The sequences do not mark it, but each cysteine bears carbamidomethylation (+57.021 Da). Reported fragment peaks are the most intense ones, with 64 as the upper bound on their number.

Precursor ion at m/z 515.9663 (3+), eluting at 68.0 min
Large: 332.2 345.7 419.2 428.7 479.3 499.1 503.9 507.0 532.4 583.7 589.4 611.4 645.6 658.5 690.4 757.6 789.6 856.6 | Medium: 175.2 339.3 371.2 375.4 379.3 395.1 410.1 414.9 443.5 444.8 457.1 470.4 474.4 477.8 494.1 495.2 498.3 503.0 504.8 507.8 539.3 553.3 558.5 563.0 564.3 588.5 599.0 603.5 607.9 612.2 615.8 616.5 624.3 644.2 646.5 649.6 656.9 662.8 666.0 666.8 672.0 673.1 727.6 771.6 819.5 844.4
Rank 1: SKSELLVVTGLSGAGK (prob. 99%)
Formula: C67H120N18O23
Calculated mass: 1544.8774 Da
Precursor mass error: -0.2 ppm
Explained intensity: 45%
Cleavages seen: 9 of 15
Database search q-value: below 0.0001
Taxon: Staphylococcus aureus
Observed mass: 1544.877 Da
Stretches of unproven order: S1-K2, S3-L6, G13-A14, G15-K16
Assigned peaks:
y4 332.2
y8^2 345.7
b7^2 379.3
y5 419.2
b8^2 428.7
y10^2 444.8
b9^2 479.3
y6 532.4
b11^2 564.3
y7 589.4
b12^2 607.9
b6 658.5
y14^2 666.0
b14^2 672.0
y8 690.4
b7 757.6
y9 789.6
b8 856.6

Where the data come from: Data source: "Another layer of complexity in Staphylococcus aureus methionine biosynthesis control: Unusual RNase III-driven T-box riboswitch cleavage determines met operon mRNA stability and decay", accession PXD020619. This one is from Staphylococcus aureus subsp. aureus str. Newman. The sample: strain: Newman; material: cells; medium: chemically defined medium without methionine; treatment: methionine addition after methionine deprivation; dose: 10 mM methionine; time: 240 min after methionine addition; method: Orbitrap Elite, label-free. The protease here was trypsin. Tandem mass spectra were obtained by CID. Fragment m/z values are accurate only to about 0.5.